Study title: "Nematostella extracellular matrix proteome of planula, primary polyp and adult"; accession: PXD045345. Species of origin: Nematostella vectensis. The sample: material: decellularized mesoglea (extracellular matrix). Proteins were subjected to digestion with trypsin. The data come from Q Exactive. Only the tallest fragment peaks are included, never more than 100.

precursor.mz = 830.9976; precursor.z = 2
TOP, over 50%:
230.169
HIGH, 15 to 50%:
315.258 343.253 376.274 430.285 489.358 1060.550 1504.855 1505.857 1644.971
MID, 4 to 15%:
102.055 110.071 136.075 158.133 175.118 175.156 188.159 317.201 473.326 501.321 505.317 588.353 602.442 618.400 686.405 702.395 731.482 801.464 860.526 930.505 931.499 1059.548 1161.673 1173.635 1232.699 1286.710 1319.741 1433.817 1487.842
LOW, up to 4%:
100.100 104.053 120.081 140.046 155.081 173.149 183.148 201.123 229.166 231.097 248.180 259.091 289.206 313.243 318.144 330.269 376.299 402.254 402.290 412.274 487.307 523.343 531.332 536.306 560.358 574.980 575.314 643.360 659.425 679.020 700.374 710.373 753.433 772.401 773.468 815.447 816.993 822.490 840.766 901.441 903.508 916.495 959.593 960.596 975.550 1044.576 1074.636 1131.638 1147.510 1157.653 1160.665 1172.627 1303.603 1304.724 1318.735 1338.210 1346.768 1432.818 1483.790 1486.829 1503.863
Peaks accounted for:
376.27 → y(1) +K(tmt)
489.36 → y(2) +L
602.44 → y(3) +I
731.48 → y(4) +E
860.53 → y(5) +E
959.59 → y(6) +V
1160.67 → y(8) +SN
1318.74 → y(10) +SA
343.25 → b(1) +(tmt)-I
430.29 → b(2) +S
501.32 → b(3) +A
588.35 → b(4) +S
702.40 → b(5) +N
801.46 → b(6) +V
930.51 → b(7) +E
1059.55 → b(8) +E
1172.63 → b(9) +I
412.27 → b(2)-18
315.26 → a(1)
402.29 → a(2)
473.33 → a(3)
560.36 → a(4)
773.47 → a(6)
102.06 → imm E
230.17 → tag ion
Possible peptides:
* (tmt)-ISASNVEEILK(tmt) (99%)
PTMs: a TMT 6/10/11-plex tag on the N-terminus and a TMT 6/10/11-plex tag on K11; Bonds covered: 10 of 10; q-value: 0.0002; From protein: Uncharacterized protein (NEMVEDRAFT_v1g240030, A7RQV5); Protein positions: 575-585; Species: Nematostella vectensis; Residues the ladder does not order: none